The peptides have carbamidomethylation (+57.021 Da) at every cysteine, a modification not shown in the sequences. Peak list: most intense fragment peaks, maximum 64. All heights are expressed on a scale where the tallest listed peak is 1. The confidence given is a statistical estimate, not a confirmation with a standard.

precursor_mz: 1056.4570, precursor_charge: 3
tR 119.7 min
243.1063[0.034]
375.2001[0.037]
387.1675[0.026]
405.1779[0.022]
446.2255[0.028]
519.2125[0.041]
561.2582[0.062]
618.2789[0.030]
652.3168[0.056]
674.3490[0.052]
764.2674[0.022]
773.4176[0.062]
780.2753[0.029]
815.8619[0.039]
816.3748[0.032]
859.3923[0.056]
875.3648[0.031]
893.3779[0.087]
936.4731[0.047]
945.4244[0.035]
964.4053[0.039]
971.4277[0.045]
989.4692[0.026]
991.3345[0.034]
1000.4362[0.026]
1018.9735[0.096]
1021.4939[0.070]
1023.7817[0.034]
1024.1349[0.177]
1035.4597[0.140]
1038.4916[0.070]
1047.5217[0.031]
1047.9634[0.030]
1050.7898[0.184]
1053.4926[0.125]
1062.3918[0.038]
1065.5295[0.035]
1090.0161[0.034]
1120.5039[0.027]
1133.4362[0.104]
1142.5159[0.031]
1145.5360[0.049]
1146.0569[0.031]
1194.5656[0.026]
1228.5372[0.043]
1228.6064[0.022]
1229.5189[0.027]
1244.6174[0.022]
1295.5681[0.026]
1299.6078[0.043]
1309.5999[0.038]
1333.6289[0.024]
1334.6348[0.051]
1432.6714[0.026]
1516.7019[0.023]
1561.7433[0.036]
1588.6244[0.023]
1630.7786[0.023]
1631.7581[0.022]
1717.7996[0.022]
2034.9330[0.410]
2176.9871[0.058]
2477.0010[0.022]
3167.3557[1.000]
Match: NGSM(+15.99)S(+79.97)GTFLAAPGYSPSFASLGDTHVFESH
Estimated probability: 0.35
Next best: NGS(+79.97)M(+15.99)SGTFLAAPGYSPSFASLGDTHVFESH (prob. 0.30); NGSM(+15.99)SGT(+79.97)FLAAPGYSPSFASLGDTHVFESH (prob. 0.25)
The site of the modification is ambiguous.
Ion assignments (best match):
| m/z | ion |
|---|---|
| 243.1063 | y2 |
| 405.1779 | int PGYS |
| 519.2125 | y4 |
| 618.2789 | y5 |
| 859.3923 | y16++ |
| 893.3779 | b9-H3PO4 |
| 964.4053 | b10-H3PO4 |
| 971.4277 | y8 |
| 1023.7817 | precursor-H3PO4+++ |
| 1035.4597 | b11-H3PO4 |
| 1050.7898 | precursor-NH3+++ |
| 1053.4926 | y20++ |
| 1062.3918 | b10 |
| 1133.4362 | b11 |
| 1145.5360 | y22++ |
| 1228.5372 | y11 |
| 1299.6078 | y12 |
| 1630.7786 | y15 |
| 1717.7996 | y16 |
| 2034.9330 | y19 |
| 2176.9871 | y21 |
| 3167.3557 | precursor |

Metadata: Sample conditions: organism: Physcomitrella patens. Peptides were produced with trypsin as the protease. Acquired on TripleTOF 5600.